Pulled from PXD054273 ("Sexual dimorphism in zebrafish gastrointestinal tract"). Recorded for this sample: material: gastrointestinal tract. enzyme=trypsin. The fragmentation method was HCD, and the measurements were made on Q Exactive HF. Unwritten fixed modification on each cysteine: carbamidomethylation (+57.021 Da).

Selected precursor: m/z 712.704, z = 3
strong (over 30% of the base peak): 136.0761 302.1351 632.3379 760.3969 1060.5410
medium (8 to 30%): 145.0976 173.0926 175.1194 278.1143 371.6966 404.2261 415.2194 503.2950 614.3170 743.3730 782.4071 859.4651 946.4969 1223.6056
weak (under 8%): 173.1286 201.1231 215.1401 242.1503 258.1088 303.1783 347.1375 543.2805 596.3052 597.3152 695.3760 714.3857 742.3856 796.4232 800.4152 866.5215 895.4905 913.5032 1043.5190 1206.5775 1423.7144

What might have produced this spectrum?
TAEIQAVSLYNSVQEVTQR (prob. 99%)

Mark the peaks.
y1 at 175.1194 | y2 at 303.1783 | y3 at 404.2261 | y4 at 503.2950 | y5 at 632.3379 | y6 at 760.3969 | y7 at 859.4651 | y8 at 946.4969 | y9 at 1060.5410 | y10 at 1223.6056 | y12 at 1423.7144 | b2 at 173.0926 | b3 at 302.1351 | b4 at 415.2194 | b5 at 543.2805 | b6 at 614.3170 | b8 at 800.4152 | b9 at 913.5032 | y6-H2O at 742.3856 | y6-NH3 at 743.3730 | y6-H2O^2+ at 371.6966 | y9-NH3 at 1043.5190 | y10-NH3 at 1206.5775 | b6-H2O at 596.3052 | b7-H2O at 695.3760 | b8-H2O at 782.4071 | b9-H2O at 895.4905 | a2 at 145.0976 | internal SL-CO at 173.1286 | internal SL at 201.1231 | internal IQ at 242.1503 | internal QE at 258.1088 | internal YN at 278.1143 | imm Y at 136.0761